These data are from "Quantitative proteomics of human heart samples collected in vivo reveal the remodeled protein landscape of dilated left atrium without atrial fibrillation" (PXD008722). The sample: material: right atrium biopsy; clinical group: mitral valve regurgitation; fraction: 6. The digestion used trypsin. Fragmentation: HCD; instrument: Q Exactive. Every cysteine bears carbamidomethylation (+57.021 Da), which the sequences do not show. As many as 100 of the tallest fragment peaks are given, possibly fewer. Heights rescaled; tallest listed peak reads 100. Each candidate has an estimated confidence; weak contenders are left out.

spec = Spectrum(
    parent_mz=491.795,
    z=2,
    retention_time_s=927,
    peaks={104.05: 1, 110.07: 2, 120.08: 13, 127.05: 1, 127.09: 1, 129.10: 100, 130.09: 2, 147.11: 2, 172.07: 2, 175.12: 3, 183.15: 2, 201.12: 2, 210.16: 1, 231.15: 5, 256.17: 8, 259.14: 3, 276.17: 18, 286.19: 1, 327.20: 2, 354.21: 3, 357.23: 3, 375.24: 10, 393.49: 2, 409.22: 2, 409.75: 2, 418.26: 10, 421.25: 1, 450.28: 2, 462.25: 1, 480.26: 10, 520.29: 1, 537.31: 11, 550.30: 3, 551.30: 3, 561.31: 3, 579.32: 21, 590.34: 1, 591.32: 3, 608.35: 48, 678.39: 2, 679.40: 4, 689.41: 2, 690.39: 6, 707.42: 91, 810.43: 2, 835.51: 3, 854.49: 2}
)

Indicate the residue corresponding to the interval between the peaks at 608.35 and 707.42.
Gap: 99.07 | Match: valine (V) | Residue mass: 99.07

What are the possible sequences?
FKVASFRK
Assignment confidence: 0.99

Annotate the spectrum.
y1 +K at 147.11, y3 +FR at 450.28, y4 +S at 537.31, y5 +A at 608.35, y6 +V at 707.42, y6++ at 354.21, y7 +K at 835.51, y7++ at 418.26, b2 +FK at 276.17, b3 +V at 375.24, y1-H2O at 129.10, y1-NH3 at 130.09, y2-NH3 at 286.19, y4-NH3 at 520.29, y5-H2O at 590.34, y5-NH3 at 591.32, y6-H2O at 689.41, y6-NH3 at 690.39, y7-NH3++ at 409.75, b2-NH3 at 259.14, b3-H2O at 357.23, internal-ASFR at 462.25, imm(F) at 120.08

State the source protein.
Phosphatidylethanolamine-binding protein 1 (PEBP1, P30086), residues 149 to 156.

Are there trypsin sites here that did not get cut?
2 missed: after K2 and R7.